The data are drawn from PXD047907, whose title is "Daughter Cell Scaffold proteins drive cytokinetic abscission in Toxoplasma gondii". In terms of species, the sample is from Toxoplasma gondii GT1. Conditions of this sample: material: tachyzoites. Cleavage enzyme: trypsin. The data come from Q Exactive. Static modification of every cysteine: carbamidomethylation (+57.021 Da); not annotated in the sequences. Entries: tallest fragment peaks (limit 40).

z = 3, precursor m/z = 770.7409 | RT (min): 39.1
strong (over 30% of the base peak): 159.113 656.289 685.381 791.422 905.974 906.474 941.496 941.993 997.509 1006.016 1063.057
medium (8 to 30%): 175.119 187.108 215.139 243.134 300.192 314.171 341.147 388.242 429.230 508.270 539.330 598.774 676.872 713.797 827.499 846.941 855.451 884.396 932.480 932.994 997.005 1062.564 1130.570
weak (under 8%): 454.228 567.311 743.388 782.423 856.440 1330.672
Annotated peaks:
y15 2+ 791.42
y18 2+ isotope 941.99
y17 2+ isotope 906.47
y13 2+ 685.38
y19 2+ 1006.02
y17 2+ 905.97
a2 159.11
y18 2+ 941.50
y20 2+ isotope 1063.06
b2 187.11
y4-H2O 2+ 243.13
y3 388.24
y20 2+ 1062.56
y16-NH3 2+ 846.94
b3 300.19
y1 175.12
y13-NH3 2+ 676.87
y19-H2O 2+ 997.01
internal QPD 341.15
y16 2+ 855.45
y10 2+ 508.27
internal IEA 314.17
y18-H2O 2+ 932.48
internal PDQL 454.23
y15-H2O 2+ 782.42
internal PDQLL 567.31
Proposed sequence: SVIEATQPDQLLPLGSTGDGRR (prob. 0.90)
Modifications: none; Intensity explained: 78%; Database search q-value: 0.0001; Organism: Toxoplasma gondii; Order not shown by the fragments: S1-V2, P8-D9, Q10-L12, P13-D19, G20-R21